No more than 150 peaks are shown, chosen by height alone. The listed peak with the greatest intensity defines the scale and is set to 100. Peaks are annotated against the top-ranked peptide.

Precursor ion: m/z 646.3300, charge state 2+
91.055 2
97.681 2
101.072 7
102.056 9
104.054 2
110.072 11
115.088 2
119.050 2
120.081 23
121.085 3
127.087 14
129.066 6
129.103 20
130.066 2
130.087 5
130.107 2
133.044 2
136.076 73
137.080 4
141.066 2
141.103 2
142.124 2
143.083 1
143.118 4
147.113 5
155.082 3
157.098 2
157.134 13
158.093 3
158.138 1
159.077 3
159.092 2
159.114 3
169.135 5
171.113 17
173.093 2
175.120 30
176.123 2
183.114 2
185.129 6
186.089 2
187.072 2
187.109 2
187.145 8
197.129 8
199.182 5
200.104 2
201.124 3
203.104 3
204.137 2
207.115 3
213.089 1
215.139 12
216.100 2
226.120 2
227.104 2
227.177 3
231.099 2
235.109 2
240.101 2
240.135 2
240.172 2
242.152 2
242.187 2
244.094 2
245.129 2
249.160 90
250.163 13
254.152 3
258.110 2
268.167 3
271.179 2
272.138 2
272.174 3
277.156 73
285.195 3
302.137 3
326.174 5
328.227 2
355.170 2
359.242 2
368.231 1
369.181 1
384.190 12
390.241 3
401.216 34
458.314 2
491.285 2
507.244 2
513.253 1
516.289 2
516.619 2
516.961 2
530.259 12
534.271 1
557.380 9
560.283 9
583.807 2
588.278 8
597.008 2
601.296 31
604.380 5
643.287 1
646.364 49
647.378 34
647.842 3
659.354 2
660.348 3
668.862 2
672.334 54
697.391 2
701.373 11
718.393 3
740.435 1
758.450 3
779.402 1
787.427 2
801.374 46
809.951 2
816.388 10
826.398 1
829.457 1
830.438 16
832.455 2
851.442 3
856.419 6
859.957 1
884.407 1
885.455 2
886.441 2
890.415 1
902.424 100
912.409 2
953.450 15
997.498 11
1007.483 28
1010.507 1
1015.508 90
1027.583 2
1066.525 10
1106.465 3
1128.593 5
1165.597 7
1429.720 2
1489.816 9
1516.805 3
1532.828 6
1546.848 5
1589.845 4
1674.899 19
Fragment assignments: 102.056 = E immonium, 115.088 = AA-CO internal, 136.076 = Y immonium, 137.080 = Y immonium isotope, 143.083 = AA internal, 158.093 = y1-NH3, 175.120 = y1, 176.123 = y1 isotope, 187.145 = LT-CO internal, 197.129 = LT-H2O internal, 199.182 = LL-CO internal, 203.104 = TE-CO internal, 213.089 = TE-H2O internal, 215.139 = LT internal, 227.104 = EP internal, 227.177 = LL internal, 231.099 = TE internal, 249.160 = a2, 250.163 = a2 isotope, 277.156 = b2, 302.137 = TEA internal, 384.190 = y3-NH3, 390.241 = b3, 401.216 = y3, 491.285 = b4, 530.259 = y4, 601.296 = y5, 672.334 = y6, 801.374 = y7, 884.407 = y8-H2O, 902.424 = y8, 997.498 = y9-H2O, 1015.508 = y9, 1128.593 = y10
Interpretation: YLLTEAAEPER
Assignment confidence: high
Modifications: none
Theoretical neutral mass: 1290.6456 Da
Precursor error: -0.1 ppm
Explained intensity: 57%
Backbone bonds with an ion: 9 of 10
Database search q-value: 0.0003
Precursor neutral mass: 1290.645 Da

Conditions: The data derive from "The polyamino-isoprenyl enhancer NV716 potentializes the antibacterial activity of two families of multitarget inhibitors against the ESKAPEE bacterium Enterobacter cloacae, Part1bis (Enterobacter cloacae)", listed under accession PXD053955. The sample under study is from Enterobacter cloacae. Conditions of this sample: strain: ATCC 23355; material: cell lysate; extract: streptavidin enrichment of click-labelled proteins. Proteolysis: trypsin. Instrument | Q Exactive Plus. Charge deconvolution was applied to those fragments whose charge was readable.